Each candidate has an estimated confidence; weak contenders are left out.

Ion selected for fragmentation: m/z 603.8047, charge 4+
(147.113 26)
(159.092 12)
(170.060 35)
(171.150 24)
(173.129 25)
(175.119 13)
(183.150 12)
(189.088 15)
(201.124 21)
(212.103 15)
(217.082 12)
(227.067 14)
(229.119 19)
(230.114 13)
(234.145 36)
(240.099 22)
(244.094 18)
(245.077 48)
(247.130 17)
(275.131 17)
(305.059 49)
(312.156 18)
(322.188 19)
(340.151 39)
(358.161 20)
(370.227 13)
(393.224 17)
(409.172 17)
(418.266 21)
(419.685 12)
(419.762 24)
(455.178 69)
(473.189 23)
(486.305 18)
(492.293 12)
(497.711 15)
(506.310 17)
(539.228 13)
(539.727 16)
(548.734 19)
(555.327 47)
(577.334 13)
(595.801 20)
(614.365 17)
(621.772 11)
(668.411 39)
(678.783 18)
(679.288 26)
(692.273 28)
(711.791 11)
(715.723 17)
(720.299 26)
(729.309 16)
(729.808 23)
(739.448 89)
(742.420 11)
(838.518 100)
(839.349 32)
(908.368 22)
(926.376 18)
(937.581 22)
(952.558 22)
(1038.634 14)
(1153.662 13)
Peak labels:
147.113,y1
234.145,y2
418.266,y4
555.327,y5
668.411,y6
739.448,y7
370.227,y7++
838.518,y8
419.762,y8++
937.581,y9
1038.634,y10
1153.662,y11
577.334,y11++
201.124,y4-NH3++
240.099,b2-NH3
692.273,b7-NH3
839.349,b8-NH3
419.685,b8-H2O++
926.376,b9-NH3
678.783,b13-H2O++
729.309,b14-H2O++
189.088,ST internal
212.103,TQ-H2O internal
217.082,DT internal
230.114,TQ internal
244.094,QD internal
322.188,ALH internal
393.224,ALHA internal
679.288,b13-H2O++ M+1
729.808,b14-H2O++ M+1
Top candidate: QQNSHGGFSSTQDTVVALHALSK 0.90
Molecular formula: C102H162N32O36
Theoretical neutral mass: 2411.1829 Da
Residues the ladder does not order: Q1-Q12, A20-L21

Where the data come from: Sampled organism(s): Mus musculus. Conditions of this sample: material: cerebrospinal fluid. Digestion enzyme: trypsin. Measured on Q Exactive HF (HCD).